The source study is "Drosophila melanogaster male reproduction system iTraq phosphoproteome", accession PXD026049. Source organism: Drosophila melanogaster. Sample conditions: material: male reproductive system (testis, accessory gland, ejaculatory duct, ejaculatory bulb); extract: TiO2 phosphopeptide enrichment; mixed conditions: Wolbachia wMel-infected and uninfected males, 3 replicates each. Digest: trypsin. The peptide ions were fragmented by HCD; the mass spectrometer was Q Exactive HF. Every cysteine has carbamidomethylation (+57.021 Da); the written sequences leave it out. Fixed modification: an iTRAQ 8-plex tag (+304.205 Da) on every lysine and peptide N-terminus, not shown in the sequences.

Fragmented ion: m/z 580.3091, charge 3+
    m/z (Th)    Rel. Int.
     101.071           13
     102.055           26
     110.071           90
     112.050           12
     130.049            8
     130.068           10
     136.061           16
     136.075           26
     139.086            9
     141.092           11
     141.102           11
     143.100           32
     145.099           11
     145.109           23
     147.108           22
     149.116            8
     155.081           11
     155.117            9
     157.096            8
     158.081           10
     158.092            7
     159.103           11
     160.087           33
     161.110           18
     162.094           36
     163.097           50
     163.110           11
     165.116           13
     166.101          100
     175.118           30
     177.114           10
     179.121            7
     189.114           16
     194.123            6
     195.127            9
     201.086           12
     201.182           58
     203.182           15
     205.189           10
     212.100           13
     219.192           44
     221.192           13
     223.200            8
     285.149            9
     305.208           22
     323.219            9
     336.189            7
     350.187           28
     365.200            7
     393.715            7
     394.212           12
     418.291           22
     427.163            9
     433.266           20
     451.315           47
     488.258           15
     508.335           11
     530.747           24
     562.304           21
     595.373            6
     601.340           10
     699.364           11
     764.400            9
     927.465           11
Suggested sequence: QEHIYYIAGANR, confident
Mods: only the fixed ones; Elemental formula: C71[13C]7H119N22[15N]O22; Explained intensity: 28%; Bond coverage: 8 of 11; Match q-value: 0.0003; Precursor neutral mass: 1737.905 Da
Assigned peaks: 175.12 -> y1, 488.26 -> y5, 601.34 -> y6, 764.40 -> y7, 927.47 -> y8, 433.27 -> b1, 562.30 -> b2, 699.36 -> b3, 350.19 -> b3 2+, 158.09 -> y1-NH3, 101.07 -> immonium Q, 102.06 -> immonium E, 110.07 -> immonium H, 136.08 -> immonium Y, 305.21 -> cleaved tag